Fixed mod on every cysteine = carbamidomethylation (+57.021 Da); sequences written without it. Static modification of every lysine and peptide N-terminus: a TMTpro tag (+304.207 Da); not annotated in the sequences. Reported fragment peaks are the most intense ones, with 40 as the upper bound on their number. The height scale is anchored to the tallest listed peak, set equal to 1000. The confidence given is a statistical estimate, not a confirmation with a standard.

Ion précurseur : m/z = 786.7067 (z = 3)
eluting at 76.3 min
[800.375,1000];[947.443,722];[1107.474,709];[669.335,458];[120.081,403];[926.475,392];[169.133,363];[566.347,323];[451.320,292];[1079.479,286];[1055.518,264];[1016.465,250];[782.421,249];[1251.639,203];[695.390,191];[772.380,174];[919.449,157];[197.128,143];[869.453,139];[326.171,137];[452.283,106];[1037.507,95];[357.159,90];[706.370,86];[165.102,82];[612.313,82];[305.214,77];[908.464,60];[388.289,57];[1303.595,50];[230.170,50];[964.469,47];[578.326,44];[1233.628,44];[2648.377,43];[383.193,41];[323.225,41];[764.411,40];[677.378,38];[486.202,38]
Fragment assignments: 451.320 [y1]; 566.347 [y2]; 695.390 [y3]; 782.421 [y4]; 869.453 [y5]; 926.475 [y6]; 1055.518 [y7]; 1251.639 [y9]; 452.283 [b1]; 612.313 [b2]; 669.335 [b3]; 800.375 [b4]; 947.443 [b5]; 1107.474 [b6]; 1303.595 [b8]; 677.378 [y3-H2O]; 764.411 [y4-H2O]; 908.464 [y6-H2O]; 1037.507 [y7-H2O]; 1233.628 [y9-H2O]; 772.380 [a4]; 919.449 [a5]; 1079.479 [a6]; 169.133 [int PV-CO]; 197.128 [int PV]; 326.171 [int PVE]; 357.159 [int CPV]; 383.193 [int PVEG]; 486.202 [int CPVE]; 120.081 [F immonium]; 305.214 [whole tag]
Best candidate: FCGMFCPVEGSSEN[+0.9840]K
Confidence in the match: 0.99
Mods: deamidation on N14
Precursor mass error: -0.2 ppm
Explained intensity: 91%
Cleavages seen: 13 of 14
Neutral mass: 2357.098 Da
Order not shown by the fragments: P7-V8

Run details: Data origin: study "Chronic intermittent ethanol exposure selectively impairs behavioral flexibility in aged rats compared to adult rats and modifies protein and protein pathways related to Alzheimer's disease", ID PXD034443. The sample derives from Rattus norvegicus. The sample: material: hippocampus; time: aged (70 weeks old at start); tmt mix: ethanol gavage and water gavage rats; fraction: 6. The proteins were cleaved with trypsin. Measured on Q Exactive HF.